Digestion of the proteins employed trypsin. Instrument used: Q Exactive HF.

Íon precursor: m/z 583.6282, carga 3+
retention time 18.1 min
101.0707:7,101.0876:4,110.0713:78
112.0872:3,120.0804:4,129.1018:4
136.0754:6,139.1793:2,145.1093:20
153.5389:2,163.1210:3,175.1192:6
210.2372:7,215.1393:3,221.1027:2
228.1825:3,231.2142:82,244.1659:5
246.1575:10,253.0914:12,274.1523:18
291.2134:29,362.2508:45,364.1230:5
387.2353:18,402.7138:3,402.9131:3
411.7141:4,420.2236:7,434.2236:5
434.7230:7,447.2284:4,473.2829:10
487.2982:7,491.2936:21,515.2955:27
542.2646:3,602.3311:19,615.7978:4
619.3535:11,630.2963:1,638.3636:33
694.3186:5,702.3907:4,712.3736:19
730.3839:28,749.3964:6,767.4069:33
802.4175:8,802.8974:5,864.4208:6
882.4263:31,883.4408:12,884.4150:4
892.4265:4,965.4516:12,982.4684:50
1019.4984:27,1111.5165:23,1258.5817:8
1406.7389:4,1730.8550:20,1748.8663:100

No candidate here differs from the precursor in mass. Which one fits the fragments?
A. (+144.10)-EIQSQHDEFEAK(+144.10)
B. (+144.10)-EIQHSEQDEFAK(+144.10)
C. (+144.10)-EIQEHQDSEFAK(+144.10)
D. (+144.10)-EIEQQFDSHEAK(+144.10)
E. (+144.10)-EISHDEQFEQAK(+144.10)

A - (+144.10)-EIQSQHDEFEAK(+144.10). Ion types: b and y; matched: 17 for A, 9 for B, 8 for C, 7 for D and 7 for E.

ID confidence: firm, 99%
Peak annotations: y1 at 291.2134, y2 at 362.2508, y3 at 491.2936, y4 at 638.3636, y5 at 767.4069, y6 at 882.4263, y7 at 1019.4984, b1 at 274.1523, b2 at 387.2353, b3 at 515.2955, b4 at 602.3311, b5 at 730.3839, b6²⁺ at 434.2236, b7 at 982.4684, b8 at 1111.5165, b9 at 1258.5817, b10²⁺ at 694.3186, y3-H2O at 473.2829, y5-H2O at 749.3964, y6-H2O at 864.4208, b5-H2O at 712.3736, b7-NH3 at 965.4516, a1 at 246.1575, a3 at 487.2982, a5 at 702.3907, precursor at 1748.8663, internal HD at 253.0914, imm. Q at 101.0707, imm. H at 110.0713, imm. F at 120.0804, tag ion at 145.1093